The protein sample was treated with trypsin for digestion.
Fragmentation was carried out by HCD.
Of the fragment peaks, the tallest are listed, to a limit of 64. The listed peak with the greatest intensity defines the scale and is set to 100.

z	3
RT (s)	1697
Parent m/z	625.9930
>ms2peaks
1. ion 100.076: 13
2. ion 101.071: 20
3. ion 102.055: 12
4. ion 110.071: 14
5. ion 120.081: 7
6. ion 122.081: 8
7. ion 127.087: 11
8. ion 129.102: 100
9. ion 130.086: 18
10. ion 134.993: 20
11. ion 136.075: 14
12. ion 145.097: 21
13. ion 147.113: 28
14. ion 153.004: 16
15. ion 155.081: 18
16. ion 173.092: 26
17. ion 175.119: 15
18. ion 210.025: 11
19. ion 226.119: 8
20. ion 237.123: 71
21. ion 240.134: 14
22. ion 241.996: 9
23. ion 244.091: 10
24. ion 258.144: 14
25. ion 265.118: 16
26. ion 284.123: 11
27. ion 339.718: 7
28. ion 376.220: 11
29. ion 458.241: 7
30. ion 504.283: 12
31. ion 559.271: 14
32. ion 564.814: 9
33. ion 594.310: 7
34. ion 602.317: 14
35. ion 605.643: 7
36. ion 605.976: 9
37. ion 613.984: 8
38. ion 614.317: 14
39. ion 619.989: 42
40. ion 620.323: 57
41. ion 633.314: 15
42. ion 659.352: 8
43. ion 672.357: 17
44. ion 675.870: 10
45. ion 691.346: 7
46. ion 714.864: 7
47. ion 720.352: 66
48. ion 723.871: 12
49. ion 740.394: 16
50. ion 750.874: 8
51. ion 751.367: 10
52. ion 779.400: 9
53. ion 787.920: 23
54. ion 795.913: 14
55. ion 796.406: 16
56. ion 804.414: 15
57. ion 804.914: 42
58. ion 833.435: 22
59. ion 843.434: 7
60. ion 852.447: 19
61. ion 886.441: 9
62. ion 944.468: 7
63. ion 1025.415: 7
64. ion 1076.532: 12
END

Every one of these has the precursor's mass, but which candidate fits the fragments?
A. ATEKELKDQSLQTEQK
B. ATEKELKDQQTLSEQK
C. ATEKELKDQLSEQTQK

Answer: C

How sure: 0.99
Fragment ions: 147.113 y1+, 376.220 y3+, 504.283 y4+, 633.314 y5+, 720.352 y6+, 833.435 y7+, 1076.532 y9+, 659.352 y11++, 723.871 y12++, 787.920 y13++, 852.447 y14++, 602.317 y15+++, 173.092 b2+, 559.271 b5+, 672.357 b6+, 458.241 b8++, 750.874 b13++, 129.102 y1-H2O+, 130.086 y1-NH3+, 258.144 y2-NH3+, 944.468 y8-NH3+, 594.310 y10-NH3++, 714.864 y12-H2O++, 779.400 y13-NH3++, 843.434 y14-H2O++, 155.081 b2-H2O+, 284.123 b3-H2O+, 145.097 a2+, 619.989 prec-H2O+++, 620.323 prec-NH3+++, 244.091 int(DQ), 101.071 imm Q, 102.055 imm E